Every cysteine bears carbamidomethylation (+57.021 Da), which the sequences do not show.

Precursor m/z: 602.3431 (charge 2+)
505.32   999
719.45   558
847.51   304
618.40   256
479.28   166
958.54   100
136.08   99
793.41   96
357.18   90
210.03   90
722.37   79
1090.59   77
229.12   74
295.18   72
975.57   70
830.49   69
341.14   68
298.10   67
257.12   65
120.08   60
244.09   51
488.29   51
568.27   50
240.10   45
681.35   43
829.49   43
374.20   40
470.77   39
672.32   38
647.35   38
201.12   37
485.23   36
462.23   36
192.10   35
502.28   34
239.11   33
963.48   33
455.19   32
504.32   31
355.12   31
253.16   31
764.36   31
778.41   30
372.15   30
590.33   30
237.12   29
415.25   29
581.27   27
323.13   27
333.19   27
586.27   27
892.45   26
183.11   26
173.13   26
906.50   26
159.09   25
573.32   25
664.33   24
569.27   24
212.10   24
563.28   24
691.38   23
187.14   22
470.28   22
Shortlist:
#1 LDQQTLPLGGR(+6.02) | secure
Mods: a heavy SILAC label on R11; Monoisotopic mass: 1202.6715 Da; Precursor mass error: +0.2 ppm; Source protein: RNA-binding protein 10 (RBM10, P98175); Taxon: Homo sapiens; Observed mass: 1202.672 Da
Matched peaks: a2 201.12 | b2 229.12 | int DQ 244.09 | y5^2+ 253.16 | int QQ 257.12 | y3 295.18 | b3 357.18 | int DQQ 372.15 | y8-H2O^2+ 415.25 | y9-H2O^2+ 479.28 | b4 485.23 | y9^2+ 488.29 | y5 505.32 | b5-H2O 568.27 | b5 586.27 | y6 618.40 | b6-H2O 681.35 | y7 719.45 | b7-H2O 778.41 | y8-H2O 829.49 | y8-NH3 830.49 | y8 847.51 | y9-NH3 958.54 | y9 975.57 | y10 1090.59

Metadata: The sample was sourced from Homo sapiens. The sample: strain: HEK293T; material: cells; extract: FLAG pull-down of PP7-tagged RNA. The digestion used trypsin. The instrument was Orbitrap Fusion, and the fragmentation method was HCD.